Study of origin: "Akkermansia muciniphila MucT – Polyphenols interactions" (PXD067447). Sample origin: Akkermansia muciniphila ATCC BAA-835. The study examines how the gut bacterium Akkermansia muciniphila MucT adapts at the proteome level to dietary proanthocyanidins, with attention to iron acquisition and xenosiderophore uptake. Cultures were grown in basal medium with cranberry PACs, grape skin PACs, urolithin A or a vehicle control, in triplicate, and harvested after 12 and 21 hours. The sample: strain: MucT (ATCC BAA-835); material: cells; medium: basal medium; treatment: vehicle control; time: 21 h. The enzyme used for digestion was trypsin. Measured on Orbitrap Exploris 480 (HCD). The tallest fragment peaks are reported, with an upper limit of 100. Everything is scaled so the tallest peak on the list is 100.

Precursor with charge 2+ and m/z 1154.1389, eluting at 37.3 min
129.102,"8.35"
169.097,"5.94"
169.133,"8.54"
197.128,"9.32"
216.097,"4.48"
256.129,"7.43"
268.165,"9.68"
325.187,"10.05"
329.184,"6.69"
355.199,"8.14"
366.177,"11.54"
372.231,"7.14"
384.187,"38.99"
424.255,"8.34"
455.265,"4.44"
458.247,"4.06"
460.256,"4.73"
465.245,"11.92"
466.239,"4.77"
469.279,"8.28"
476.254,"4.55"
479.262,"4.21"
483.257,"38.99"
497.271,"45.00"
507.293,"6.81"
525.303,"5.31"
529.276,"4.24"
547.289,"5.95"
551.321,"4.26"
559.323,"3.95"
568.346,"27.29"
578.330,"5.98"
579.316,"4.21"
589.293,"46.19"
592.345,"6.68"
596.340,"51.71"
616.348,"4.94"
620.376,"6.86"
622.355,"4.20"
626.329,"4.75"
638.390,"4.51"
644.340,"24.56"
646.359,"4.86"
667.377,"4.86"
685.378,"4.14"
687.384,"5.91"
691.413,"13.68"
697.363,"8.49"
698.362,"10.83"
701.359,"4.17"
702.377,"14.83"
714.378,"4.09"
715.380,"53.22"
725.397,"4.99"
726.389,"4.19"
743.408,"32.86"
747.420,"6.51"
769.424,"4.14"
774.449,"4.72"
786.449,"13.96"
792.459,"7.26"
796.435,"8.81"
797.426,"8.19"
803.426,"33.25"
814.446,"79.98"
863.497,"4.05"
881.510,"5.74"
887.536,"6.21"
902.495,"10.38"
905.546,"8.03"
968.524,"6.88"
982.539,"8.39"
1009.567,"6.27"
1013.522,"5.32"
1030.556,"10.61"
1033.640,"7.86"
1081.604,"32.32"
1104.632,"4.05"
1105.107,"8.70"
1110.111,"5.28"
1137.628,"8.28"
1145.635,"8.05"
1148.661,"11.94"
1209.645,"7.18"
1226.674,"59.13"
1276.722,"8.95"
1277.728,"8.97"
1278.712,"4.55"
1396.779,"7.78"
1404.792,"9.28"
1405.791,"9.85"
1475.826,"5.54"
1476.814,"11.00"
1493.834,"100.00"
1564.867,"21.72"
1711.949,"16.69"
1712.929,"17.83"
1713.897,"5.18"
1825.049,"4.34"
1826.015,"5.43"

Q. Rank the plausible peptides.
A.
1) VPASQIFAPGLPVQVTIKDQQA (0.99)

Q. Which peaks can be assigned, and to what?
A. {"1493.834": "y14", "814.446": "b8", "1226.674": "y11", "596.340": "b6", "589.293": "y5", "497.271": "int(PASQI)", "384.187": "int(PASQ)", "483.257": "b5", "803.426": "y7", "743.408": "b7", "1081.604": "b11", "568.346": "a6", "644.340": "int(PASQIF)", "1564.867": "y15", "1711.949": "y16", "702.377": "y6", "786.449": "a8", "465.245": "b5-H2O", "1476.814": "y14-NH3", "1030.556": "y9", "902.495": "y8", "325.187": "int(PVQ)", "1405.791": "b14", "268.165": "b3", "197.128": "b2", "1277.728": "b13", "796.435": "b8-H2O", "169.133": "a2", "424.255": "int(PVQV)", "797.426": "b8-NH3", "355.199": "b4", "1145.635": "prec-NH3(2+)", "1396.779": "y13", "256.129": "int(PAS)", "1209.645": "y11-NH3", "968.524": "b10", "329.184": "int(SQI)", "592.345": "int(PGLPVQ)", "747.420": "y14(2+)", "578.330": "b6-H2O", "169.097": "int(PA)", "1475.826": "y14-H2O", "1013.522": "y9-NH3", "525.303": "int(PVQVT)", "725.397": "b7-H2O", "460.256": "int(QIFA)", "476.254": "int(SQIF)", "638.390": "int(PVQVTI)", "216.097": "int(SQ)", "455.265": "a5", "579.316": "b6-NH3", "726.389": "b7-NH3"}